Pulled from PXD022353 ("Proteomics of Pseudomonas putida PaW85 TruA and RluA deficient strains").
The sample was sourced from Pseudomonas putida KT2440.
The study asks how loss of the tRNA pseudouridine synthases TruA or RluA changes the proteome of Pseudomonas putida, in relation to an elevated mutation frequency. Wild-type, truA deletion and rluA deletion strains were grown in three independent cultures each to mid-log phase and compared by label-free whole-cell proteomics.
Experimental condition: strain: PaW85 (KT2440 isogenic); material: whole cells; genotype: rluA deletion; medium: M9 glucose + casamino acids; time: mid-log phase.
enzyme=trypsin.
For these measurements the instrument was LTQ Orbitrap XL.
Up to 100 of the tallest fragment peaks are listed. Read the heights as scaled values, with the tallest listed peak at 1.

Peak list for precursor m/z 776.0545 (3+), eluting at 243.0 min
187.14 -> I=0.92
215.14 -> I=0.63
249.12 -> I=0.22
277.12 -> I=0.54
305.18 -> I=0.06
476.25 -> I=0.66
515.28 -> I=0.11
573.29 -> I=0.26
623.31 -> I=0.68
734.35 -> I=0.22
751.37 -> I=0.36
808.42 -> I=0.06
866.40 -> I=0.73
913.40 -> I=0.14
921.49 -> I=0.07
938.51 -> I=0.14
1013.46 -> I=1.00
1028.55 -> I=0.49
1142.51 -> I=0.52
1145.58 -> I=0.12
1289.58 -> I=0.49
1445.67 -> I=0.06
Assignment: TILWNGPVGVFEFDQFGNGTK, 99%
Mods: none
Monoisotopic mass: 2325.1430 Da
Precursor error: -0.6 ppm
Cleavages seen: 11 of 20
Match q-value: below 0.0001
Protein match: Phosphoglycerate kinase (pgk, Q88D64)
Location: 303-323
Organism: Pseudomonas putida
Observed mass: 2325.142 Da
Annotation: 1013.46 [y9], 187.14 [a2], 866.40 [y8], 623.31 [y6], 476.25 [y5], 215.14 [b2], 277.12 [int FE], 1142.51 [y10], 1289.58 [y11], 751.37 [y7], 734.35 [y7-NH3], 249.12 [int FE-CO], 938.51 [b9], 305.18 [y3], 1445.67 [y13]